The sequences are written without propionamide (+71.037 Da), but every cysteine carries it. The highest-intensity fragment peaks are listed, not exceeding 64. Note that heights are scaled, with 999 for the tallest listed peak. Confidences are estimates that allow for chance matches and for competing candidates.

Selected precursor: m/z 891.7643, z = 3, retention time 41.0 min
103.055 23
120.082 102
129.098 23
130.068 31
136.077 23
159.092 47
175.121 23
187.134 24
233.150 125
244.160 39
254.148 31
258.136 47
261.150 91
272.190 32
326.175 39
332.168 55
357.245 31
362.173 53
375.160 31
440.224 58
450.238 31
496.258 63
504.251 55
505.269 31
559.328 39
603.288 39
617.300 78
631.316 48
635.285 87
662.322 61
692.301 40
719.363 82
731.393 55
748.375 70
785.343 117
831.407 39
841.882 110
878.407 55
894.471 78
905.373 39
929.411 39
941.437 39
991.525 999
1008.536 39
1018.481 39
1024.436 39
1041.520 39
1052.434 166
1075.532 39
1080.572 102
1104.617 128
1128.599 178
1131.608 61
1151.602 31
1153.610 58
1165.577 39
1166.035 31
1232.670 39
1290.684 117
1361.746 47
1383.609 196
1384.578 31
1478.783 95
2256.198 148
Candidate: FKQEEESCPYAWLPYTAAMLPK (confidence 0.90)
Modified residues: only the fixed ones | Chemical formula: C124H181N27O35S2 | Intensity explained: 54% | Precursor neutral mass: 2672.271 Da
Peak annotations:
- Imm-F, 120.082
- Imm-Y, 136.077
- Imm-W, 159.092
- b4-H2O^2, 258.136
- y3, 357.245
- int(PYT), 362.173
- y9^2, 496.258
- int(PYTAA), 504.251
- y5, 559.328
- int(PYTAAM), 635.285
- b5, 662.322
- b11^2, 692.301
- b12^2, 785.343
- b13^2, 841.882
- y8, 894.471
- y9, 991.525
- a8, 1024.436
- b8, 1052.434
- y10, 1104.617
- y11, 1290.684
- y12, 1361.746
- b11, 1383.609

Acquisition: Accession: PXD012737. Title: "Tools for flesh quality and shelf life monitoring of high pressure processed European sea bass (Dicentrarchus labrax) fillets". Species: Dicentrarchus labrax. Experimental condition: run type: pooled QC. Digestion of the proteins employed trypsin. What were the spectra measured on? TripleTOF 5600.